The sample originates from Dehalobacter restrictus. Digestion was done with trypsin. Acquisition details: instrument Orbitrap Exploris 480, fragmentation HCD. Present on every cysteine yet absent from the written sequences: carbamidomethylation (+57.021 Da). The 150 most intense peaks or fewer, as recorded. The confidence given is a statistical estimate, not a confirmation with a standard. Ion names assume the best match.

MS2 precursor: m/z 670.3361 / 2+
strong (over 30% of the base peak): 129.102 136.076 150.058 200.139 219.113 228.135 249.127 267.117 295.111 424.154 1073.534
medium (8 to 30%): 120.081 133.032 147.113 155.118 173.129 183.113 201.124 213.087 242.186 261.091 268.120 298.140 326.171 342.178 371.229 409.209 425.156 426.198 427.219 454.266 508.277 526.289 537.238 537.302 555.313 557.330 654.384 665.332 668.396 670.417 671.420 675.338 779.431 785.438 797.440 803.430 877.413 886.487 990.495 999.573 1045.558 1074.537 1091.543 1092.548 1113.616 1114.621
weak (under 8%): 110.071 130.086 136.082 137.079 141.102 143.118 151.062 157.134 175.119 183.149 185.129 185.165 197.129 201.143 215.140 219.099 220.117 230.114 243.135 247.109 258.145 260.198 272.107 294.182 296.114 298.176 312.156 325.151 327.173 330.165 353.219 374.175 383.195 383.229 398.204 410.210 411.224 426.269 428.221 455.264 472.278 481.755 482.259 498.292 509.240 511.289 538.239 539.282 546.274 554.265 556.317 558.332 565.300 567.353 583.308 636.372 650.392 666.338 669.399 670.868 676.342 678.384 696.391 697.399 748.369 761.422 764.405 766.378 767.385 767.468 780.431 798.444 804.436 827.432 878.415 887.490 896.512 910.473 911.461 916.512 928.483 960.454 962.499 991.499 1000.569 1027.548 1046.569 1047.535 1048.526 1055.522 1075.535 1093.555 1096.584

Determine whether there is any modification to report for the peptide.
No modification to report.

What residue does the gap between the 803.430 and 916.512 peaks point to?
Measured gap 113.082 versus residue mass 113.084: a match to leucine or isoleucine (L/I).

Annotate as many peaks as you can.
150.058 y1 +M, 249.127 y2 +V, 675.338 y6, 803.430 y7 +K, 916.512 y8 +L, 1045.558 y9 +E, 295.111 b2 +YM, 424.154 b3 +E, 537.238 b4 +L, 665.332 b5 +K, 877.413 b7 +PD, 990.495 b8 +I, 1091.543 b9 +T, 546.274 b9++, 1027.548 y9-H2O, 1073.534 b9-H2O, 267.117 a2, 509.240 a4, 962.499 a8, 312.156 DIT-H2O internal, 326.171 PDI internal, 330.165 DIT internal, 353.219 ELK-H2O internal, 371.229 ELK internal, 374.175 MEL internal, 427.219 PDIT internal, 454.266 LKPD internal, 526.289 PDITV internal, 136.076 imm. Y, 137.079 imm. Y M+1, 151.062 y1 M+1, 268.120 a2 M+1, 296.114 b2 M+1, 327.173 PDI internal M+1, 425.156 b3 M+1, 428.221 PDIT internal M+1, 538.239 b4 M+1, 666.338 b5 M+1, 676.342 y6 M+1, 804.436 y7 M+1, 878.415 b7 M+1, 991.499 b8 M+1, 1046.569 y9 M+1, 1074.537 b9-H2O M+1, 1075.535 b9-H2O M+2, 1092.548 b9 M+1, 1093.555 b9 M+2

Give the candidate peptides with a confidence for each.
YMELKPDITVM (prob. 99%)

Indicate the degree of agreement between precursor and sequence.
Computed m/z 670.3354, giving +1.0 ppm error.

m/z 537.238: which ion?
m/z 537.238 is assigned as b4, that is, the first 4 residues (YMEL), charge 1+.

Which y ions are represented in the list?
y1, y2, y6, y7, y8 and y9.